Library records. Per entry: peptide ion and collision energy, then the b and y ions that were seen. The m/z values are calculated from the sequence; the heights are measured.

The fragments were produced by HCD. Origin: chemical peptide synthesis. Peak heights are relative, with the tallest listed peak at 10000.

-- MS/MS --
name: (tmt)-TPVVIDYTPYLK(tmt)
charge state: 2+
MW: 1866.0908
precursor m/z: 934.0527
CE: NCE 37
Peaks
331.218(7700) [b1]
376.276(4800) [y1]
428.271(200) [b2]
489.360(2600) [y2]
527.339(3101) [b3]
626.407(3601) [b4]
652.423(600) [y3]
739.492(1200) [b5]
749.476(10000) [y4]
850.524(1899) [y5]
854.518(3201) [b6]
1013.587(2000) [y6]
1017.582(1000) [b7]
1118.630(1200) [b8]
1128.614(1600) [y7]
1241.698(1100) [y8]
1340.766(500) [y9]
1378.746(200) [b10]
1439.835(100) [y10]
1491.830(100) [b11]
1536.887(900) [y11]

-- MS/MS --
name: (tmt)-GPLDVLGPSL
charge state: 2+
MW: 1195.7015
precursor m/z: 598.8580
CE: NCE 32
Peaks
132.102(200) [y1]
219.134(2100) [y2]
287.192(400) [b1]
316.187(9902) [y3]
373.208(5298) [y4]
486.292(800) [y5]
497.328(500) [b3]
612.355(8999) [b4]
711.424(9302) [b5]
824.508(10000) [b6]
881.529(9702) [b7]
1065.614(100) [b9]

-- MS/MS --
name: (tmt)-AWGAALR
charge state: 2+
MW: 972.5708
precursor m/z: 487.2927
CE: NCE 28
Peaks
175.119(300) [y1]
288.203(6) [y2]
301.207(87) [b1]
359.240(3) [y3]
430.277(6) [y4]
487.287(10000) [b2]
544.308(12) [b3]
615.345(36) [b4]
673.378(33) [y6]
686.382(105) [b5]
799.466(57) [b6]

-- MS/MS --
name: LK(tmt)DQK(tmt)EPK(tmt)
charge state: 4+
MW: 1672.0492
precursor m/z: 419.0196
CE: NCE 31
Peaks
237.168(1801) [y2^2]
293.692(400) [b3^2]
357.721(400) [b4^2]
376.276(4099) [y1]
471.349(2900) [b2]
473.328(10000) [y2]
480.318(3899) [y4^2]
520.662(1400) [y7^3]
536.350(1500) [b5^2]
586.376(1200) [b3]
600.871(500) [b6^2]
601.861(1899) [y6^2]
602.371(1500) [y3]

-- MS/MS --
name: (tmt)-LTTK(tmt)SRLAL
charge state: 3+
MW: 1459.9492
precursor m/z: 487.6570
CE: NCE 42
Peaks
132.102(3235) [y1]
203.139(2206) [y2]
343.254(5000) [b1]
444.302(2942) [b2]
451.807(10000) [b4^2]
458.811(883) [y6^2]
472.324(883) [y4]
495.323(4119) [b5^2]
509.335(1177) [y7^2]
545.350(1030) [b3]
559.356(1471) [y5]
559.858(5737) [y8^2]
573.374(883) [b6^2]
629.916(441) [b7^2]
916.614(294) [y6]
989.640(294) [b5]
1118.709(588) [y8]

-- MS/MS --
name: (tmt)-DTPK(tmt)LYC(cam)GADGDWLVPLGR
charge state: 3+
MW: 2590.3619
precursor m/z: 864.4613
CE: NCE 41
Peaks
175.119(3601) [y1]
232.140(1500) [y2]
345.197(6699) [b1]
442.277(10000) [y4]
446.245(3000) [b2]
450.781(3000) [b4^2]
507.323(2400) [b5^2]
541.346(1801) [y5]
543.298(200) [b3]
588.855(1600) [b6^2]
654.430(1100) [y6]
668.870(1000) [b7^2]
697.381(1000) [b8^2]
732.900(700) [b9^2]
790.413(2700) [b10^2]
818.924(700) [b11^2]
840.509(8799) [y7]
876.437(7598) [b12^2]
900.555(300) [b4]
969.477(600) [b13^2]
1012.557(4600) [y9]
1073.569(400) [y17^2]
1127.584(500) [y10]
1198.621(300) [y11]
1255.643(700) [y12]
1415.674(600) [y13]
1578.737(300) [y14]

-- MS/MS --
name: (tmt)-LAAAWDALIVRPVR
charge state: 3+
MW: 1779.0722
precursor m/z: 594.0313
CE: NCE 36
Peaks
175.119(2400) [y1]
313.708(200) [y5^2]
343.254(1200) [b1]
370.250(500) [y6^2]
371.240(1500) [y3]
414.291(900) [b2]
426.793(200) [y7^2]
462.311(10000) [y8^2]
485.328(1801) [b3]
519.825(300) [y9^2]
527.341(100) [y4]
556.366(4099) [b4]
612.864(300) [y10^2]
626.410(500) [y5]
648.383(600) [y11^2]
683.901(1200) [y12^2]
705.427(800) [b11^2]
719.420(2800) [y13^2]
739.494(400) [y6]
742.445(600) [b5]
753.953(200) [b12^2]
803.488(1400) [b13^2]
852.578(200) [y7]
857.472(4299) [b6]
923.615(600) [y8]
928.509(2100) [b7]
1038.642(200) [y9]
1041.593(1000) [b8]
1154.677(100) [b9]

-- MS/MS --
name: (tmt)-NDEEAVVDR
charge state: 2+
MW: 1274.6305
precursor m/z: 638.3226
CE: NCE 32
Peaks
175.119(10000) [y1]
290.146(400) [y2]
344.213(900) [b1]
389.214(300) [y3]
459.240(3000) [b2]
488.283(200) [y4]
559.320(1600) [y5]
588.283(1000) [b3]
688.362(700) [y6]
717.325(1600) [b4]
788.362(1899) [b5]
817.405(1500) [y7]
887.431(1700) [b6]
932.432(400) [y8]
986.499(700) [b7]
1101.526(2800) [b8]

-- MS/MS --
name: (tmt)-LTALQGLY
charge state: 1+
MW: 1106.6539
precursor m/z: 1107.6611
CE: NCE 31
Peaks
182.081(200) [y1]
343.254(3601) [b1]
444.302(4700) [b2]
480.245(200) [y4]
515.339(10000) [b3]
628.423(8301) [b4]
756.482(6001) [b5]
813.503(5000) [b6]
926.587(3000) [b7]

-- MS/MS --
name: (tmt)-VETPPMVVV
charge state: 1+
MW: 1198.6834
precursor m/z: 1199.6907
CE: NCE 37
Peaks
217.155(100) [y2]
329.239(4099) [b1]
458.281(10000) [b2]
544.316(400) [y5]
559.329(6099) [b3]
641.369(4199) [y6]
656.382(600) [b4]
753.434(200) [b5]
884.475(1600) [b6]
983.543(700) [b7]
1082.612(200) [b8]

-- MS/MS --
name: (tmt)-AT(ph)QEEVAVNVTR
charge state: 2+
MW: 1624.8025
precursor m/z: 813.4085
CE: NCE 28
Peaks
175.119(3799) [y1]
276.167(900) [y2]
301.207(4600) [b1]
482.221(5098) [b2]
489.278(1600) [y4]
588.346(1400) [y5]
610.280(800) [b3]
659.383(2700) [y6]
739.323(1600) [b4]
758.452(3201) [y7]
868.365(2200) [b5]
887.495(3799) [y8]
967.434(1899) [b6]
1016.537(2600) [y9]
1038.471(1000) [b7]
1137.539(1500) [b8]
1144.596(10000) [y10]